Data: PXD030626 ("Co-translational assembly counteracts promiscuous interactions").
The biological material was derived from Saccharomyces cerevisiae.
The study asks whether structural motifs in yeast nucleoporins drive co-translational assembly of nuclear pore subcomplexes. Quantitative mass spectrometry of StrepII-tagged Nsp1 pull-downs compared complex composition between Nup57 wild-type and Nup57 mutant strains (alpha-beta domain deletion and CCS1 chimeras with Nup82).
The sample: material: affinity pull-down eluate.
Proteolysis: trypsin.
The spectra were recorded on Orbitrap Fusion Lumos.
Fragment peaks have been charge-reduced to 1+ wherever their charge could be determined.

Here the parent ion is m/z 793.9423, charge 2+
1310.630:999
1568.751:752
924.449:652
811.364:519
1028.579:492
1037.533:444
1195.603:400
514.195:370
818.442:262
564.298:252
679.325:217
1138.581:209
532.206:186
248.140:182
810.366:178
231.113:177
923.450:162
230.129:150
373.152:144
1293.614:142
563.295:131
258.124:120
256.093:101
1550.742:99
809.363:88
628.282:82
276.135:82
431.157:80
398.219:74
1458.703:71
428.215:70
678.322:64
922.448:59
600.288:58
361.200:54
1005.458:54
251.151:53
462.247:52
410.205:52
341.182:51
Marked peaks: [(818.442, "y7"), (1028.579, "y9"), (341.182, "b4-H2O"), (428.215, "b5-H2O")]
Ranking: {"ISASSLPIPIENFAK": "low, 60%"}
Observed mass: 1585.870 Da